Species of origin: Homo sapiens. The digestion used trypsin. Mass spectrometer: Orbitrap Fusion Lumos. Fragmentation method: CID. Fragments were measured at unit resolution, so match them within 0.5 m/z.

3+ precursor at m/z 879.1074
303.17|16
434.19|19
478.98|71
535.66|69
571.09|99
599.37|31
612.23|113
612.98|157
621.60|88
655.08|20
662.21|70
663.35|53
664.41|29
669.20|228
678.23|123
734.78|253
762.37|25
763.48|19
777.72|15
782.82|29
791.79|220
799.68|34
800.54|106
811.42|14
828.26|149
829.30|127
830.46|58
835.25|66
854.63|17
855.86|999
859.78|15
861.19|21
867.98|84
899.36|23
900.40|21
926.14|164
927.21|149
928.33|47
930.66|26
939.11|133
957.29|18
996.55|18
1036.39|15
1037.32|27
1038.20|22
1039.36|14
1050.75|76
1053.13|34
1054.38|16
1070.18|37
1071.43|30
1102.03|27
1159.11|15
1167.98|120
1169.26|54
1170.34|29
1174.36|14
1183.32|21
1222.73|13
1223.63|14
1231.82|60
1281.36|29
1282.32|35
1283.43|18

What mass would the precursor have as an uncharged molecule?
In daltons, 2634.300, from (m/z − 1.00728) × 3.

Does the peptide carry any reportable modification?
Yes. Mods: a TMT 6/10/11-plex tag on the N-terminus and phosphorylation on S16.

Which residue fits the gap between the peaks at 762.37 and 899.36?
For a gap of 136.99, the match is histidine (H), with residue mass 137.06.

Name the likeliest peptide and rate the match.
- (+229.16)-QGAIYHGLATLLNQPS(+79.97)PMMQR (99%)

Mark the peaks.
571.09 → b9++ or a4
599.37 → b4
612.23 → b10-H2O++
621.60 → b10++
662.21 → y5
669.20 → b11-H2O++ or b11-NH3++
678.23 → b11++
734.78 → y13-H3PO4++ or b12++
762.37 → b5
791.79 → b13++ or y14-H3PO4++
828.26 → y7-H3PO4
855.86 → b14++
899.36 → b6
926.14 → y7
1037.32 → y8-NH3
1038.20 → y8-NH3 isotope
1070.18 → y9-H3PO4
1183.32 → y10-H3PO4
1281.36 → y10

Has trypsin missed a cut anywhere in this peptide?
No missed cleavages.

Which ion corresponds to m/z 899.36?
The annotation at m/z 899.36 is b6, which stands for the first 6 residues (QGAIYH), charge 1+.

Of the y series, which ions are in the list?
y5, y7 and y10.